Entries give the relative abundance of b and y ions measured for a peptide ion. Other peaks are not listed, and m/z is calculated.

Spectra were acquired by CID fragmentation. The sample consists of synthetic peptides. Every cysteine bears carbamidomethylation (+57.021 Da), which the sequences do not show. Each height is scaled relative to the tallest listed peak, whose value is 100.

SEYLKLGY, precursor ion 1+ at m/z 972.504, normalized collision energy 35
352.187	1	y3
380.145	33	b3
480.282	14	y4
493.229	28	b4
593.366	6	y5
621.324	14	b5
734.408	100	b6
756.429	11	y6
791.430	37	b7
885.472	1	y7

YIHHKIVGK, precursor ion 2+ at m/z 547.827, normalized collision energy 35
204.134	6	y2
208.647	1	y4++
276.140	1	b4++
277.155	3	b2
303.203	11	y3
341.224	4	y6++
396.729	2	b6++
409.753	100	y7++
414.214	23	b3
416.287	9	y4
446.264	7	b7++
466.295	9	y8++
474.774	4	b8++
544.382	1	y5
551.273	1	b4
679.367	5	b5
681.441	30	y6
792.452	6	b6
818.500	20	y7
891.520	20	b7
931.584	1	y8
948.541	5	b8

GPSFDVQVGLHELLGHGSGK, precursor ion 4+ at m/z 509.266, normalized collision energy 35
146.087	1	y3++
147.113	1	y1
155.081	6	b2
162.420	1	y5+++
181.428	1	y6+++
204.134	1	y2
219.122	1	y7+++
242.114	5	b3
243.127	2	y5++
271.638	1	y6++
291.166	1	y3
328.180	1	y7++
345.517	4	y10+++
348.188	4	y4
383.212	1	y11+++
384.722	1	y8++
389.182	4	b4
402.219	12	y12+++
435.242	10	y13+++
449.243	5	y9++
477.928	5	y14+++
485.247	2	y5
504.209	1	b5
517.773	8	y10++
542.268	6	y6
562.958	3	b16+++
569.288	2	b11++
581.965	1	b17+++
602.825	43	y12++
603.277	43	b6
610.976	1	b18+++
627.327	100	y18+++
633.809	1	b12++
652.359	46	y13++
655.352	4	y7
659.678	1	y19+++
690.351	1	b13++
731.336	3	b7
746.893	1	b14++
765.923	19	y15++
768.436	2	y8
775.404	1	b15++
823.436	39	y16++
830.404	1	b8
843.934	1	b16++
872.444	1	b17++
887.426	1	b9
897.479	4	y9
915.960	1	b18++
944.471	1	b19++
1000.510	1	b10
1034.538	1	y10
1147.622	1	y11
1204.643	1	y12
1379.695	1	b13